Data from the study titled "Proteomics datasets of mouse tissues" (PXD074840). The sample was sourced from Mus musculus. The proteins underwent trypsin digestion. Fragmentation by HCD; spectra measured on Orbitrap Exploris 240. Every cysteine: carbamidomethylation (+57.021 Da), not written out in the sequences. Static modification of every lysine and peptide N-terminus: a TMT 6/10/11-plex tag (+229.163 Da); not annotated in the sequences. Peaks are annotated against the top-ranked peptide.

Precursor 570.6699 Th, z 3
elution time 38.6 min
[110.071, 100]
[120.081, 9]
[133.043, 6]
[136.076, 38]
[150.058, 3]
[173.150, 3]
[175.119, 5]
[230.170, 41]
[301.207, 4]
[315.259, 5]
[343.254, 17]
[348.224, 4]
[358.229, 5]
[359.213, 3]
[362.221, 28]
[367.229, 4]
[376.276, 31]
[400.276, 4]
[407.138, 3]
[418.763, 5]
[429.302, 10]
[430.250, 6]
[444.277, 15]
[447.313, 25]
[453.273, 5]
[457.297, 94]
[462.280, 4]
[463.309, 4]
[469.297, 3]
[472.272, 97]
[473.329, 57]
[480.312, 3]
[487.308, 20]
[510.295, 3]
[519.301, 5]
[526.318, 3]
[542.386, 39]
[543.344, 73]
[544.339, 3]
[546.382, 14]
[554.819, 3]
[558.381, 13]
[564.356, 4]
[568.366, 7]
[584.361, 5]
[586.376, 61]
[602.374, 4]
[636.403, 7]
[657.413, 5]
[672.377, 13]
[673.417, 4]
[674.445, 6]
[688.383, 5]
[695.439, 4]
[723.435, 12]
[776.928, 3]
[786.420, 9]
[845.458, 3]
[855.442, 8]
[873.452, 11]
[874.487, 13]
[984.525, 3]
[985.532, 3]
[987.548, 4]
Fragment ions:
110.071	immonium H
230.170	tag ion
362.221	b5²⁺
376.276	y1
400.276	b2
418.763	b6²⁺
453.273	b7-H2O²⁺
462.280	b7²⁺
469.297	b3-H2O
473.329	y2
487.308	b3
510.295	b8-H2O²⁺
519.301	b8²⁺
554.819	b9²⁺
558.381	a4
568.366	b4-H2O
584.361	y3-H2O
586.376	b4
602.374	y3
695.439	a5
723.435	b5
874.487	y6
Proposed peptide: GISVHISNAEPK (confidence 98%)
Calculated monoisotopic mass: 1708.9878 Da
Explained intensity: 42%
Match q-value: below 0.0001
Organism: Mus musculus
Measured neutral mass: 1708.988 Da